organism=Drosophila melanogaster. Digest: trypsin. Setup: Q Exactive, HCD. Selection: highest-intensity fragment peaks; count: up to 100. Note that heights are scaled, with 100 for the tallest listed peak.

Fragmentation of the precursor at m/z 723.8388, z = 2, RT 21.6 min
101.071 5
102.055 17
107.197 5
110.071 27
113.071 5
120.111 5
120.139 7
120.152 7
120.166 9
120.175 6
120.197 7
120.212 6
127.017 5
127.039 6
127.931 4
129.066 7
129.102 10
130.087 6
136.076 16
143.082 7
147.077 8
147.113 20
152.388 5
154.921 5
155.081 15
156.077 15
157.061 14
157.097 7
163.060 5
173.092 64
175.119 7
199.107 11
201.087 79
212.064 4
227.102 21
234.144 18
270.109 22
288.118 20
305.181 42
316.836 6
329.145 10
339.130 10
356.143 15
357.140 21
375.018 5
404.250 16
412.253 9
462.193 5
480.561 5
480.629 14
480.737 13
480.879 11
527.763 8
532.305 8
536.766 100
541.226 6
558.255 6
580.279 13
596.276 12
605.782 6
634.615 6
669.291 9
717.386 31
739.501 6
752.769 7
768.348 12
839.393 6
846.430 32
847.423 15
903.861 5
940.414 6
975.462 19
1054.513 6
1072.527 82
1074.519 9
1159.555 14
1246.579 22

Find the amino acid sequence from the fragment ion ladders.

Precursor m/z = 723.8388, charge = 2+, neutral mass = 1445.663 Da.

y ladder from the C-terminus, baseline water + proton = 19.018:
y1 147.113: +128.095 = K
y2 234.144: +87.031 = S
y3 305.181: +71.037 = A
y4 404.250: +99.069 = V
y5 532.305: +128.055 = Q
y7 717.386: +185.081 = tentatively A + N, or G + Q, order unknown
y8 846.430: +129.044 = E
y9 975.462: +129.032 = E
y10 1072.527: +97.065 = P
y11 1159.555: +87.028 = S
y12 1246.579: +87.024 = S
The whole peptide (MH+) lies 200.09 above the last y ion, matching tentatively A + E, order unknown

Beginning at a proton (1.007), read the b ions from the N-terminus:
b2 201.087: +200.080 = tentatively A + E, or C + P, order unknown
b3 288.118: +87.031 = S

Partial sequence: [200.080 Da]SSPEE[185.081 Da]QVASK.

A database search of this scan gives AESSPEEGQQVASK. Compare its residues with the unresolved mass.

AE accounts for the 200.080 gap (calc. 200.080).
GQ accounts for the 185.081 gap (calc. 185.080).
The whole peptide comes to 1445.663 Da, against 1445.663 measured.

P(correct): 99%
Fragment assignments: y1 147.113; y2 234.144; y3 305.181; y4 404.250; y5 532.305; y7 717.386; y8 846.430; y9 975.462; y10 1072.527; y10(2+) 536.766; y11 1159.555; y11(2+) 580.279; y12 1246.579; b2 201.087; b3 288.118; y1-18 129.102; y1-17 130.087; y10-18 1054.513; y10-18(2+) 527.763; b3-18 270.109; b4-18 357.140; a2 173.092; internal PE-28 199.107; internal PE 227.102; internal PEE 356.143; internal PEEGQ 541.226; Imm-Q 101.071; Imm-E 102.055